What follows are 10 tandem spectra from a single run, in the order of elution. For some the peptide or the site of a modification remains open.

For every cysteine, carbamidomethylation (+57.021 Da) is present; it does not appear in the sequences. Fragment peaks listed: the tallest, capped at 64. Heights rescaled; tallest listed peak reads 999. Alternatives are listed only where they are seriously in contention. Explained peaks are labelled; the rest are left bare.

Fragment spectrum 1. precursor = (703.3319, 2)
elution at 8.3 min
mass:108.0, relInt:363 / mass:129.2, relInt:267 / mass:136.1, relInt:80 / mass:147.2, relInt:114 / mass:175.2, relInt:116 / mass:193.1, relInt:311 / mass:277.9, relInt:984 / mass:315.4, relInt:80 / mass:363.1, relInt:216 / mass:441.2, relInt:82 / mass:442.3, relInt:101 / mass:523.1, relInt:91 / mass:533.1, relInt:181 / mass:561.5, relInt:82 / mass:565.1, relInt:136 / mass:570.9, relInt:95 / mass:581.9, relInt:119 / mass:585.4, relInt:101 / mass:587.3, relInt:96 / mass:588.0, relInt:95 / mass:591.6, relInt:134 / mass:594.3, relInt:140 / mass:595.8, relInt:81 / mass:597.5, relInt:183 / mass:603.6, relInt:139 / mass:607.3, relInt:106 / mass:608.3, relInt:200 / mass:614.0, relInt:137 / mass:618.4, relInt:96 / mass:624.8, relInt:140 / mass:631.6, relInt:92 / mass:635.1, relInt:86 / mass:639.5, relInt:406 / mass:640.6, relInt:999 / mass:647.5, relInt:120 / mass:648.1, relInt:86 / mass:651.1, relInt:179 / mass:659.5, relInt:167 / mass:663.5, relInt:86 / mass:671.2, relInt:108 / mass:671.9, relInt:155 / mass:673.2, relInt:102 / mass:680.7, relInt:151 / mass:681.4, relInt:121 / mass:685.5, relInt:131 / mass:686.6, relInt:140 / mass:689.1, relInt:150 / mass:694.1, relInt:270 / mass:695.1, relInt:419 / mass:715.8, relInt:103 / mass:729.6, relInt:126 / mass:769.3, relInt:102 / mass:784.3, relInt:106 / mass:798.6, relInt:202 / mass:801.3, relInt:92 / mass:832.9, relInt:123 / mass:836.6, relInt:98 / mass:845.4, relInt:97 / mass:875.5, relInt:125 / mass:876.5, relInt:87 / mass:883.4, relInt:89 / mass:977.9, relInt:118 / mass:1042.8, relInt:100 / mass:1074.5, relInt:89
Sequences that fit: not identified

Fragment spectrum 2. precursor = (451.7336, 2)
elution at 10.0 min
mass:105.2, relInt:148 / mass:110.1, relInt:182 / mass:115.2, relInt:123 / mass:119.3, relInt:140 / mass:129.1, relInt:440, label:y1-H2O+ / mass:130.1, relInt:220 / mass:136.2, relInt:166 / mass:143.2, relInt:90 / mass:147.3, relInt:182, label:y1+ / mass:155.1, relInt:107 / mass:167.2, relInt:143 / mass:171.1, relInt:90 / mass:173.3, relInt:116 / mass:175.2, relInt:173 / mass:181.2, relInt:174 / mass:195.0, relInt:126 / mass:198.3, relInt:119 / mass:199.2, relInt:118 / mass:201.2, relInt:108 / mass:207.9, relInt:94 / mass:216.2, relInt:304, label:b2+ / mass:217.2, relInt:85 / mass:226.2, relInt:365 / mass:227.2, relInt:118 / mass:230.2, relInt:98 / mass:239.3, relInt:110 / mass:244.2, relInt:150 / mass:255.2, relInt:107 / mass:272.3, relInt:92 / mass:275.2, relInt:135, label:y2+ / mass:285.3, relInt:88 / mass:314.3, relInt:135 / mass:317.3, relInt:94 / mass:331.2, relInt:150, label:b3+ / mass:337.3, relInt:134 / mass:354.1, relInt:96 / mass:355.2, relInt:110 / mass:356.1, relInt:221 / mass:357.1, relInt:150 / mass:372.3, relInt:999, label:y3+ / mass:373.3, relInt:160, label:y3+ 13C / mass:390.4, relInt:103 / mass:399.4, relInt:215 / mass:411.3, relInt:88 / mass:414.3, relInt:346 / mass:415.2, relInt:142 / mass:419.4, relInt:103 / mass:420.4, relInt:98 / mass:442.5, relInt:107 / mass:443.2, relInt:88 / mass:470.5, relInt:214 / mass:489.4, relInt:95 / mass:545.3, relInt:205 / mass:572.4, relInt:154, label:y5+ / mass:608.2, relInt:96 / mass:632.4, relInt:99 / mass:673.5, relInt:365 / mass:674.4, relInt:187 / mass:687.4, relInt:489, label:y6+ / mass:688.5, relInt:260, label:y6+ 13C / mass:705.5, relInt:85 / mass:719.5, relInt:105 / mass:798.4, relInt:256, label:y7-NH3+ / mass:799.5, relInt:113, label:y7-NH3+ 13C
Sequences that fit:
* SQDSLPQK (85%)
PTMs: none; Backbone bonds with an ion: 5 of 7

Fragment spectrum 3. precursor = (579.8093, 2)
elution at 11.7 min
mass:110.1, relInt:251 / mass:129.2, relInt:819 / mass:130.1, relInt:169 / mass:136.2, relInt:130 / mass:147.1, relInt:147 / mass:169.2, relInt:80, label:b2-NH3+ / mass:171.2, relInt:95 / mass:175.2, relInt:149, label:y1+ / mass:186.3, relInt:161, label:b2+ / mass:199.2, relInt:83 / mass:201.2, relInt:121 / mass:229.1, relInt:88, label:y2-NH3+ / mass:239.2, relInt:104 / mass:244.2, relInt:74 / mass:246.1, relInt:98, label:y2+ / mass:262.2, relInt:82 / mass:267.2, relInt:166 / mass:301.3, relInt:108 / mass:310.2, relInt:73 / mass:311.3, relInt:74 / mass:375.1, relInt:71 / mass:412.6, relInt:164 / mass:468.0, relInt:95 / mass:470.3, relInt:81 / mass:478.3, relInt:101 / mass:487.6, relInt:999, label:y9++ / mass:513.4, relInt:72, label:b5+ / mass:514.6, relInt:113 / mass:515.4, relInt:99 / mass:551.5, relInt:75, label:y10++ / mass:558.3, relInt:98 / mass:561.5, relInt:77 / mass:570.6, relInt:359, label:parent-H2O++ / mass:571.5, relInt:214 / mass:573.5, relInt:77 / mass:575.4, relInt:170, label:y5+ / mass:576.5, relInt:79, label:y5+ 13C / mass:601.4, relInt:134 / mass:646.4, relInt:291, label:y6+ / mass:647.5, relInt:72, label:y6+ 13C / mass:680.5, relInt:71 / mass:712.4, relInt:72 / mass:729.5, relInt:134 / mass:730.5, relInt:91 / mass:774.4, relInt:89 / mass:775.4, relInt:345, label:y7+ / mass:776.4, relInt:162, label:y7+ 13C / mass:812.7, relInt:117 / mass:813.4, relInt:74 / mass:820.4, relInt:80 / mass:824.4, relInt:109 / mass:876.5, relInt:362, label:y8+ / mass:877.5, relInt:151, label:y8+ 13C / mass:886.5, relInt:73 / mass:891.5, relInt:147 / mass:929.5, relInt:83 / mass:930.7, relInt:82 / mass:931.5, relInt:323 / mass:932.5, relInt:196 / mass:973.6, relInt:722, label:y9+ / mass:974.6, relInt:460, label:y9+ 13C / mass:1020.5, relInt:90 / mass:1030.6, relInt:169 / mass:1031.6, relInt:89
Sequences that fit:
* GKPTEASIEAR (99%)
PTMs: none; Backbone bonds with an ion: 8 of 10

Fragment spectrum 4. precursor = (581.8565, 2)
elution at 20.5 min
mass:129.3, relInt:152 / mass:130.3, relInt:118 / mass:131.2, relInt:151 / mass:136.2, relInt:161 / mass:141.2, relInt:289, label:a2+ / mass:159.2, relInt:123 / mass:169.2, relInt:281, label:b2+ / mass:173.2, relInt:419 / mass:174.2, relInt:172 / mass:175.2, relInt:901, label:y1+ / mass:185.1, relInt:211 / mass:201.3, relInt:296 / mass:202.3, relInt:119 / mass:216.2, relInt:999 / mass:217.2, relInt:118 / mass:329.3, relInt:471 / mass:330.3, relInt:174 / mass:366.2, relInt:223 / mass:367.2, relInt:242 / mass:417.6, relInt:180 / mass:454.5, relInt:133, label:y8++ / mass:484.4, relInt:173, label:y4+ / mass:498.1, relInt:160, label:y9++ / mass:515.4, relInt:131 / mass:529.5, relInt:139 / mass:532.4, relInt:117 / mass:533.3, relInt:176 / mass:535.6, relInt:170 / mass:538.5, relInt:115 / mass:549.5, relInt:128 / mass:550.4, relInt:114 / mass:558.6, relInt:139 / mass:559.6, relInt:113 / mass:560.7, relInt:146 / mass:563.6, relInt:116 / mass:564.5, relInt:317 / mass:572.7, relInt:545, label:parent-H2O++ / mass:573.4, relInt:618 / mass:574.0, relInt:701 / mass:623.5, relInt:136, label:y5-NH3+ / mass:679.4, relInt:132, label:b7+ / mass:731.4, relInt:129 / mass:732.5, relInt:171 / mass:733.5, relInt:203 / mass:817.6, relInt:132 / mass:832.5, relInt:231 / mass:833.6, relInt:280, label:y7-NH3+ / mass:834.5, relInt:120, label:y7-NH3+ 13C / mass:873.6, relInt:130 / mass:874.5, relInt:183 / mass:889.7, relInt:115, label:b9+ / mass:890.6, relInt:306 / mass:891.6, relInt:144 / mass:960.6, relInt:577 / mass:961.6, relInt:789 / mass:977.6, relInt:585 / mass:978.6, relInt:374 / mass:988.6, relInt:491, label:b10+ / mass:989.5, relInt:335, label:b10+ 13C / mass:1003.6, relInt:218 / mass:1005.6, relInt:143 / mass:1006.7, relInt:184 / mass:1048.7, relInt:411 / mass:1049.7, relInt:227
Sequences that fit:
* PASGPIRPIVR (90%)
PTMs: none; Backbone bonds with an ion: 5 of 10

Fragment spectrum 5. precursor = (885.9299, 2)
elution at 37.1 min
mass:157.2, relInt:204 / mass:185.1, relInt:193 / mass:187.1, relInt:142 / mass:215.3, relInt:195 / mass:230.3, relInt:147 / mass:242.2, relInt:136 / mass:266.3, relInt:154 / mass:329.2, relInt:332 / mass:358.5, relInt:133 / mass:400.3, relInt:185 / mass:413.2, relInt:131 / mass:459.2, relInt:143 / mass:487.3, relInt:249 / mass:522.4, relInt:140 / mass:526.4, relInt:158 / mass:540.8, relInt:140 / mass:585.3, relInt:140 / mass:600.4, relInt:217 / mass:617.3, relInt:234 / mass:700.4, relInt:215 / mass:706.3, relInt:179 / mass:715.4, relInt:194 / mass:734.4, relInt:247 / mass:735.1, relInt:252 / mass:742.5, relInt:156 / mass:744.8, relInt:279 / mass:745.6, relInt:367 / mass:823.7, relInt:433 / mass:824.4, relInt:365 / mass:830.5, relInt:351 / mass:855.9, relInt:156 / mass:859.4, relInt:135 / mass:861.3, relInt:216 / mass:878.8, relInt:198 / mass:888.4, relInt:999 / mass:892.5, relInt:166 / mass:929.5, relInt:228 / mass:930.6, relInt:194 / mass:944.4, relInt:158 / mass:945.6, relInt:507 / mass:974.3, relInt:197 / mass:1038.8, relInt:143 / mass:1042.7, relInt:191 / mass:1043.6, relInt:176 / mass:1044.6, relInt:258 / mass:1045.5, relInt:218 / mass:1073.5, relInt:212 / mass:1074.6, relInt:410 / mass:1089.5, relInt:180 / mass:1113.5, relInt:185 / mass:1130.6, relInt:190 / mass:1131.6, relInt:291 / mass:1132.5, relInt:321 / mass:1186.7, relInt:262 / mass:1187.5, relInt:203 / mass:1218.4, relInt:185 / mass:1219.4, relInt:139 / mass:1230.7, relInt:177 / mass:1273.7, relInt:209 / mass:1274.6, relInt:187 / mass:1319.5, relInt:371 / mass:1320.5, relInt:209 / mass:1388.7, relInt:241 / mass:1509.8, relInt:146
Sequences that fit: no confident match

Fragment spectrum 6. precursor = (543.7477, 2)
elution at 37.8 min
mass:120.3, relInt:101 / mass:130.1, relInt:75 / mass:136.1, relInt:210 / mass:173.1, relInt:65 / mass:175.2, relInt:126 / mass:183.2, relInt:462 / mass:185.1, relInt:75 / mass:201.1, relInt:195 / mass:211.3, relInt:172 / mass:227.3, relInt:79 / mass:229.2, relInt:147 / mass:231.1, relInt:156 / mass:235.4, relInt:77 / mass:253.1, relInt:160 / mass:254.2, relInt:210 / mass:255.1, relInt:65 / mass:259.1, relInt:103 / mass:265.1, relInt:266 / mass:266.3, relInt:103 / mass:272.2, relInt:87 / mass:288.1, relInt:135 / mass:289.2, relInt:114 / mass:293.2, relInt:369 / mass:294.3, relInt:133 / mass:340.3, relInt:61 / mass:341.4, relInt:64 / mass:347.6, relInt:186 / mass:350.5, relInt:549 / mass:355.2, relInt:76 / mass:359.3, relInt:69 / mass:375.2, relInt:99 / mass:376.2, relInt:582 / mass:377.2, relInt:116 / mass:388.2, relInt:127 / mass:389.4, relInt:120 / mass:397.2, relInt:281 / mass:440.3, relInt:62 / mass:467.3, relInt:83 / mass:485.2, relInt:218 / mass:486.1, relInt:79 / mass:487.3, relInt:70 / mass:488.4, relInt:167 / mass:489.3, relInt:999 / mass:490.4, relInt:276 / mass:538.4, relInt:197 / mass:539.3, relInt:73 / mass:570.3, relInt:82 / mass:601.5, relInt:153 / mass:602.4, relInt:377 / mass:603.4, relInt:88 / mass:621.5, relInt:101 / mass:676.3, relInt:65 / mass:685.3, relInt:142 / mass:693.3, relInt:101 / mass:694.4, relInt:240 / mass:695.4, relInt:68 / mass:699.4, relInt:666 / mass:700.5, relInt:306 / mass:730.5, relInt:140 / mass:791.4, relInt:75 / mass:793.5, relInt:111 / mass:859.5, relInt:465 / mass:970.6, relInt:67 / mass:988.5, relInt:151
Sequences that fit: no confident match

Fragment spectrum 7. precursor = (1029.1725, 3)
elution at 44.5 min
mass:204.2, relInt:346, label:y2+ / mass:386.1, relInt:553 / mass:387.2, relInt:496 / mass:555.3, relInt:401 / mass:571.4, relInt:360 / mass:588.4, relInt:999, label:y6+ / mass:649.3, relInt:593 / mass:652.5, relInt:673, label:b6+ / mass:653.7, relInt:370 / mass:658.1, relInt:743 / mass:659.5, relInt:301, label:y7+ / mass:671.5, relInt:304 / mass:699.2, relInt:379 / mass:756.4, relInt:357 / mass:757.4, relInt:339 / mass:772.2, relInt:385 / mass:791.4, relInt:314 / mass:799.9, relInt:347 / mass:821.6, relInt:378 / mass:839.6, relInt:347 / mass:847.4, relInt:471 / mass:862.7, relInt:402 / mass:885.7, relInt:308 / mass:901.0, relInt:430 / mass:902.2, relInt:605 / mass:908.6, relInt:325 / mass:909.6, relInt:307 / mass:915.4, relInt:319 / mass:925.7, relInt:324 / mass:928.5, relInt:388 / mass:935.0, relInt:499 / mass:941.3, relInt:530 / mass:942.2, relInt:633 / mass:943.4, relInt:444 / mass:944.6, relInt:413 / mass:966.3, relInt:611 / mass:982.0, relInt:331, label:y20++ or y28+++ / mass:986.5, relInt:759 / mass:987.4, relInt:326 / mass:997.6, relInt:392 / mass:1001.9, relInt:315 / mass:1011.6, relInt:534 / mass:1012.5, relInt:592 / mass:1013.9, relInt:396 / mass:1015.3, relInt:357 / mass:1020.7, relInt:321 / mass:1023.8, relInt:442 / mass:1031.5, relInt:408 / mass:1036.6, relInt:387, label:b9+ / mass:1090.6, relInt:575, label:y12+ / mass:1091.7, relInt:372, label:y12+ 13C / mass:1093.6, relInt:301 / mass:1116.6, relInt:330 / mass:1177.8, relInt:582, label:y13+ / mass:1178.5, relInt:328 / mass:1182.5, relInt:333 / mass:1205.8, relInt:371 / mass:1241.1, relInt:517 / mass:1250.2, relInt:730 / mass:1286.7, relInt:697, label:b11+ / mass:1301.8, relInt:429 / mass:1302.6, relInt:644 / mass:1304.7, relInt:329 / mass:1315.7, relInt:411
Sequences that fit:
* AAVSHWQQQSYLDSGIHSGATTTAPSLSGK (90%)
PTMs: none; Backbone bonds with an ion: 8 of 29

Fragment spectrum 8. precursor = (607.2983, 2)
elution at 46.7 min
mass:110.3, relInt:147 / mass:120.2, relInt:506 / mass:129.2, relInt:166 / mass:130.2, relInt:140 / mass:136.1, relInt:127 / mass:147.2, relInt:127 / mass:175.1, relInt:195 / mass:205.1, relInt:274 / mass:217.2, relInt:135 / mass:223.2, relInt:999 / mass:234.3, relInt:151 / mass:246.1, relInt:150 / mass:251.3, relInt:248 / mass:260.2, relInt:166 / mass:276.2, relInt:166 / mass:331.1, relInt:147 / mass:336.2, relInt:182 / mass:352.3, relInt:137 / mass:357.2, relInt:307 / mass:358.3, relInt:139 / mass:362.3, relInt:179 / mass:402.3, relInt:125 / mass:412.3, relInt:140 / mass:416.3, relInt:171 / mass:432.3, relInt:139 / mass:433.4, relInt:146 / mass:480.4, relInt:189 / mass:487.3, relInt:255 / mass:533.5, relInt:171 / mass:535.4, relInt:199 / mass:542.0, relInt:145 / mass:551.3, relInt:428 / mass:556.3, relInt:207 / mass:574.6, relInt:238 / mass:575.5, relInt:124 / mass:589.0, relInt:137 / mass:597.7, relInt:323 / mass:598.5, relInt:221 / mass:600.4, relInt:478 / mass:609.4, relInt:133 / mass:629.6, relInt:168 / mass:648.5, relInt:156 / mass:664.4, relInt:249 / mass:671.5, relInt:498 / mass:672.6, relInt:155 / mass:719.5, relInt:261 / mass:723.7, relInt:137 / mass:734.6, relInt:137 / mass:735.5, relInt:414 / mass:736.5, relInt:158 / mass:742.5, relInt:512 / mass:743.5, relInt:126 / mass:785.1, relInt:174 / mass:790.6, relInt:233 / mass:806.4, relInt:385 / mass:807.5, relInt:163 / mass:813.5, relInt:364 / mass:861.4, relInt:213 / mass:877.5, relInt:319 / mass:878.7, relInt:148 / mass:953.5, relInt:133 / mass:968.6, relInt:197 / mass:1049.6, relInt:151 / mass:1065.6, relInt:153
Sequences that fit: no reliable match

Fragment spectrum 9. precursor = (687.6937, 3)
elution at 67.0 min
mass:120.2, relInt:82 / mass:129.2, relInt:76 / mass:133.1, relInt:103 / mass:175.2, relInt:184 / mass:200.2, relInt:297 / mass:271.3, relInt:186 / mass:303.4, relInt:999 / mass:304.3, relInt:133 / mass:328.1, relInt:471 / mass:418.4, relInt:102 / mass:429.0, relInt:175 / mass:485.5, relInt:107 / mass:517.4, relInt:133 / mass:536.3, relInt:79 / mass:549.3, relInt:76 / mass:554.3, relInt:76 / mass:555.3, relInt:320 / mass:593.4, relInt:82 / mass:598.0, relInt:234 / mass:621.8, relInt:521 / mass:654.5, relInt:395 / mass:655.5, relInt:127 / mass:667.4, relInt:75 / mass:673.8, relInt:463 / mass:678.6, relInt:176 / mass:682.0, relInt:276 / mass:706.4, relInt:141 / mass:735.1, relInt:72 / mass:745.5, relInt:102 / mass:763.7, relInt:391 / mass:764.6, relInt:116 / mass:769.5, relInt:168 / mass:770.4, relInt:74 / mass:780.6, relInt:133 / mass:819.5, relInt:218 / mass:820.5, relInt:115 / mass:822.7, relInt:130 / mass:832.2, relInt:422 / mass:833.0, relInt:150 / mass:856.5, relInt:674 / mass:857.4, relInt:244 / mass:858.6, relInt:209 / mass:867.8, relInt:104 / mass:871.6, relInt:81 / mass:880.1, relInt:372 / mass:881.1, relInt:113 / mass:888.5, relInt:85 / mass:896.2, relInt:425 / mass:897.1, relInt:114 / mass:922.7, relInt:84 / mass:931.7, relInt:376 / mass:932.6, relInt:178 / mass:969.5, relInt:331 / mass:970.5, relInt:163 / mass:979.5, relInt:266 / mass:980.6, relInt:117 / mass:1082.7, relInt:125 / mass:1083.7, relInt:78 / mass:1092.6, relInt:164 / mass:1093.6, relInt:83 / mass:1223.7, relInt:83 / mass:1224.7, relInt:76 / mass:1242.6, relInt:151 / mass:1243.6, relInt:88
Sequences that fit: none found

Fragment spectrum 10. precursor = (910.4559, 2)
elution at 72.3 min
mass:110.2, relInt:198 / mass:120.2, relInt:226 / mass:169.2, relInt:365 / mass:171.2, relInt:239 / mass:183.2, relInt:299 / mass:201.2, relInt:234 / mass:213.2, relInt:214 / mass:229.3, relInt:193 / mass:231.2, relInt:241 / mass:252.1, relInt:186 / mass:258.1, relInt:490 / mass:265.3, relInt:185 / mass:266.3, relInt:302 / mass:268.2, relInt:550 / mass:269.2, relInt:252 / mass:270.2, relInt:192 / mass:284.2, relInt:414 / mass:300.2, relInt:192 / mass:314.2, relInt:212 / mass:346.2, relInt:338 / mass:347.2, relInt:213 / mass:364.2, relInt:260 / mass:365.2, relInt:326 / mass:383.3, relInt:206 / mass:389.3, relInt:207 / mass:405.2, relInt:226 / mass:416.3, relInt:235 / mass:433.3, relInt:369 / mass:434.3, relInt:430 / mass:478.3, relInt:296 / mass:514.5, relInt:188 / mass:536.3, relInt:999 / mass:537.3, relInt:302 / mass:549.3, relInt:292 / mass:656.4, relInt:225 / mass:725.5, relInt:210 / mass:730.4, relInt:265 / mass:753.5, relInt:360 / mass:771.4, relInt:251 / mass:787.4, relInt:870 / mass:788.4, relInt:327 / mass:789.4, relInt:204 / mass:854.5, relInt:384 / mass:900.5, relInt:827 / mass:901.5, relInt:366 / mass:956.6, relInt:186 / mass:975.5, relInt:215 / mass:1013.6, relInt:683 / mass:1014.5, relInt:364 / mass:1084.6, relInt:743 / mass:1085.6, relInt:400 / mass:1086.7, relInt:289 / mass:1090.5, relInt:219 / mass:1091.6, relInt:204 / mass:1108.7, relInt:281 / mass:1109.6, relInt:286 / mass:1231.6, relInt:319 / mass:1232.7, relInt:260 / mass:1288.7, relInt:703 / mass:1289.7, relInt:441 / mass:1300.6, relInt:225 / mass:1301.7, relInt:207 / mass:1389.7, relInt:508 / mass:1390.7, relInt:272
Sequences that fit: no peptide assigned

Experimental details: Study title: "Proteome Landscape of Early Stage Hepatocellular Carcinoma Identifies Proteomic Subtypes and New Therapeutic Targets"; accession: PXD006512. In terms of species, the sample is from Homo sapiens. The digesting enzyme was trypsin. The instrument in this experiment was Orbitrap Fusion; ions were fragmented by HCD. MS2 resolution: low (0.5 m/z tolerance).